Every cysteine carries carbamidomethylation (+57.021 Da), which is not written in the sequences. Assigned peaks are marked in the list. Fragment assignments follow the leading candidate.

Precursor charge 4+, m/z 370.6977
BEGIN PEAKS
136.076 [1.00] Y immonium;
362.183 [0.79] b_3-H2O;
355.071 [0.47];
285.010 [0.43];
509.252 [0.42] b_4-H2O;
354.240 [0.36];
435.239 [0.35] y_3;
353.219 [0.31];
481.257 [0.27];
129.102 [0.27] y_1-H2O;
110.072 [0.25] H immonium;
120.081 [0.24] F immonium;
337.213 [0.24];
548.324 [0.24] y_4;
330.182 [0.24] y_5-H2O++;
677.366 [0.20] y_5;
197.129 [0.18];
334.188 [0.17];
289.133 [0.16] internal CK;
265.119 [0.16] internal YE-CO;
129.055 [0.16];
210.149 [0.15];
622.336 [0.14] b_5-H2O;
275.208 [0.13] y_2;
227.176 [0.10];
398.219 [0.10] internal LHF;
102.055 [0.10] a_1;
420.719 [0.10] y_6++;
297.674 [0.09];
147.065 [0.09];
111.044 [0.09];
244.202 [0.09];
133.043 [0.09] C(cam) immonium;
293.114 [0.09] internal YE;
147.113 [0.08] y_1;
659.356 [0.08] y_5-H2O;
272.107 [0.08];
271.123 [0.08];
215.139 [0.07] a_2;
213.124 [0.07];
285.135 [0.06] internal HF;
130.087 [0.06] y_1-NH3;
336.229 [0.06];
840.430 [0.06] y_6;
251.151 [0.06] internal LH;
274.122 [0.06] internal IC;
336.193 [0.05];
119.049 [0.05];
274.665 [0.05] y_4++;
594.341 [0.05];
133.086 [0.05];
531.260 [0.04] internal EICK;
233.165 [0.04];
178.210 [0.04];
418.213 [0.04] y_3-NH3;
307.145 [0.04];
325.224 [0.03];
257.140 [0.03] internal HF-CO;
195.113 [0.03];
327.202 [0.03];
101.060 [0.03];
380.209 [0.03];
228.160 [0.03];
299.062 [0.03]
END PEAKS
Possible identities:
1) ELHFLYEICKK 99%
Mods: only the fixed ones
Chemical formula: C69H106N16O18S
Monoisotopic mass: 1478.7592 Da
Precursor mass error: +1.7 ppm
Share of listed intensity explained: 59%

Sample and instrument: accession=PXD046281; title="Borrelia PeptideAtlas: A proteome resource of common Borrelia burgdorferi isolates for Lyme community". Organism of origin: Borreliella burgdorferi. Recorded for this sample: run type: fraction series; strain: B31-5A4; extract: total proteome, high pH reversed-phase fractionation; fraction: fraction 10.